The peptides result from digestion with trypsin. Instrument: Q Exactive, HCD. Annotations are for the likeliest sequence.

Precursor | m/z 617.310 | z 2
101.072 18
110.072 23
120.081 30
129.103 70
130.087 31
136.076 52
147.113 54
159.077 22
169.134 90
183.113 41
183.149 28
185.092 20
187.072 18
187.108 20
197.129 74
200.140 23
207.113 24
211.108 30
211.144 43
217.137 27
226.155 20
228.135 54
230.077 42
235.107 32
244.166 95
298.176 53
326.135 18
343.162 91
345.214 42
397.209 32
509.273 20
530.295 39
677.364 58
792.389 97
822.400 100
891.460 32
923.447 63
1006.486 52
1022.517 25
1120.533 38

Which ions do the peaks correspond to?
y_1 +K = 147.113, y_2 +P = 244.166, y_3 +T = 345.214, y_5 +GQ = 530.295, y_6 +F = 677.364, y_7 +D = 792.389, y_8 +V = 891.460, y_9 +D = 1006.486, y_10 +N = 1120.533, b_2 +IN = 228.135, b_3 +D = 343.162, y_1-H2O = 129.103, y_1-NH3 = 130.087, y_2-H2O = 226.155, b_2-NH3 = 211.108, b_3-NH3 = 326.135, a_2 = 200.140, int ND = 230.077, imm(Q) = 101.072, imm(F) = 120.081

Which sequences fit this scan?
INDVDFGQTPK
Confidence: almost certain